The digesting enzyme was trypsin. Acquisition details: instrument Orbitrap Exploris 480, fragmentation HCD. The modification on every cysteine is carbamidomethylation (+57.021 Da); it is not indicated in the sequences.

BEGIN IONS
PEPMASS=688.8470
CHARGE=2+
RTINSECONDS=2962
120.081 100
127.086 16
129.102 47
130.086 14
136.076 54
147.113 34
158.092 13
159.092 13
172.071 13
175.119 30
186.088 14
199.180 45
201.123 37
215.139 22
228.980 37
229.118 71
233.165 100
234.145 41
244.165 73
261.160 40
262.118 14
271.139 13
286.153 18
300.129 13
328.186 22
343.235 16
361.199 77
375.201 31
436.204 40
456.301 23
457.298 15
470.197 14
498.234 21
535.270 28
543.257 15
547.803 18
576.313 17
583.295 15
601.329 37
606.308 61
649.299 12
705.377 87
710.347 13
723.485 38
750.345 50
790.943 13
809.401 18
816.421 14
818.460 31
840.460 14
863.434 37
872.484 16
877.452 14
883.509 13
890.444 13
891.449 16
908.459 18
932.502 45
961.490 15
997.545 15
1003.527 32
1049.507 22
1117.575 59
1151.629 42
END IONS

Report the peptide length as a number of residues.
12 residues.

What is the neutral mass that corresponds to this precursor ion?
Computed: 1375.679 Da. Method: (m/z − 1.00728) × 2.

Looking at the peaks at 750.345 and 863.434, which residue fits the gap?
The observed gap, 113.089, agrees with the residue mass of leucine or isoleucine (L/I), 113.084.

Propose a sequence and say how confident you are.
VEVWITGACDVK
Confidence: very high, 99%

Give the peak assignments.
- y1-H2O, 129.102
- y1-NH3, 130.086
- y1, 147.113
- W immonium, 159.092
- a2, 201.123
- b2, 229.118
- b3, 328.186
- y6, 649.299
- y7, 750.345
- y8, 863.434
- y9, 1049.507